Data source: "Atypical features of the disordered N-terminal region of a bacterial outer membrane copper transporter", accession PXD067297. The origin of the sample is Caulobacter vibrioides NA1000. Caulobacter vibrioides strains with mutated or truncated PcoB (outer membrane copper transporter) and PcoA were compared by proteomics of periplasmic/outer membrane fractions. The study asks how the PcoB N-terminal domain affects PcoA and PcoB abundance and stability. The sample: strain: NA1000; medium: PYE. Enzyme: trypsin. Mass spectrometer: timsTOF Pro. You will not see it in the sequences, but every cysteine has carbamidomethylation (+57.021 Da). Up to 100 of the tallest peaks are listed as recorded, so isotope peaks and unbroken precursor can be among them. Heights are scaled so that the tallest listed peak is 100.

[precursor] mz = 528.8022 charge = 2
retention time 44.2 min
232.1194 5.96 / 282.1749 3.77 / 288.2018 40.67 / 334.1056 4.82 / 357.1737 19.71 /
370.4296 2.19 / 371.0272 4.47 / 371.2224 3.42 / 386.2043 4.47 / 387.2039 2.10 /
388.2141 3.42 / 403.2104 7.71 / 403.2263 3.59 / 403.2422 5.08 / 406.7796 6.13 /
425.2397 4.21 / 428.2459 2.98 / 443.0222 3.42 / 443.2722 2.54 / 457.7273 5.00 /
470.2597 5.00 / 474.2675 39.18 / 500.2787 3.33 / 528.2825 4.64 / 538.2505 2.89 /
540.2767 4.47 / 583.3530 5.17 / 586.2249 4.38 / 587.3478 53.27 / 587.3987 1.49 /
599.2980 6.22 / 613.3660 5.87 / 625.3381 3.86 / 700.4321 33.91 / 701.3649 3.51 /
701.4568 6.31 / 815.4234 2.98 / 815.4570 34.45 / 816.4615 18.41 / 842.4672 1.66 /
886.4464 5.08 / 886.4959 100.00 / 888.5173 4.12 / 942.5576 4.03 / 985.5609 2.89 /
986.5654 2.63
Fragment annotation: y2 = 288.2018, b4 = 357.1737, y3-17 = 386.2043, y3-17 13C = 387.2039, y3 = 403.2263, b5 = 470.2597, y4 = 474.2675, y5 = 587.3478, y6 = 700.4321, y7 = 815.4570, y7 13C = 816.4615, y8 = 886.4959, y9 = 985.5609, y9 13C = 986.5654
Putative peptide: AVADIIADLR 0.99
Explained intensity: 73%; Cleavages seen: 8 of 9; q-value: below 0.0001; From protein: dTDP-4-dehydrorhamnose reductase (CCNA_01198, A0A0H3C6R2); Residues: 285-294; Taxon: Caulobacter vibrioides; Residues the ladder does not order: L9-R10